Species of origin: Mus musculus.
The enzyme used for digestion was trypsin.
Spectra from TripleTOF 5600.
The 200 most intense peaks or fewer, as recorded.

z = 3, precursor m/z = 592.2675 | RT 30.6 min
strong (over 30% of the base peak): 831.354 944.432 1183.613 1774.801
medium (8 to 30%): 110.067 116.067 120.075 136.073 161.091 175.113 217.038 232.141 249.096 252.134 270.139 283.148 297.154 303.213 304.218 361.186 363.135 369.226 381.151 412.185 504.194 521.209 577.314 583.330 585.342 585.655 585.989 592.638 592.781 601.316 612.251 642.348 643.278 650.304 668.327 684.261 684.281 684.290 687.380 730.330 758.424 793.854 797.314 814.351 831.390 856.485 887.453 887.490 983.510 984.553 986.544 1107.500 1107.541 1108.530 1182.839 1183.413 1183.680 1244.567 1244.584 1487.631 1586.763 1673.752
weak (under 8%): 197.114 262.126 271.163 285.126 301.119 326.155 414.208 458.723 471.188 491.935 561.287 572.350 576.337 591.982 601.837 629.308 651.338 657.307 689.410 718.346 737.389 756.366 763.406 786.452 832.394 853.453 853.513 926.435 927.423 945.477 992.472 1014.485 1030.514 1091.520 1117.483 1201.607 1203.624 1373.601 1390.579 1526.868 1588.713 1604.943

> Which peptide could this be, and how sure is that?
1. TSVNEHYIFYC(+57.02)EGR (confident, 99%)

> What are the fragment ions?
136.073 imm(Y), 161.091 a_2, 232.141 y_2, 361.186 y_3, 381.151 NEH internal, 504.194 y_4-17, 521.209 y_4, 561.287 HYIF internal, 650.304 b_6-18, 684.281 y_5, 793.854 y_12^2+, 814.351 b_7-17, 831.354 b_7, 926.435 b_8-18, 927.423 b_8-17, 944.432 b_8, 1091.520 b_9, 1107.500 y_8, 1244.567 y_9, 1373.601 y_10, 1487.631 y_11, 1673.752 y_13, 1774.801 parent

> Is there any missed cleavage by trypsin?
There are none.

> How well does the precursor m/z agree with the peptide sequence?
Calculation gives m/z 592.2666, hence an error of +1.5 ppm.

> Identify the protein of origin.
Odorant-binding protein 2a (Obp2a, Q8K1H9), residues 109 to 122.

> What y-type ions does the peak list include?
y2, y3, y4, y5, y8, y9, y10, y11, y12 and y13.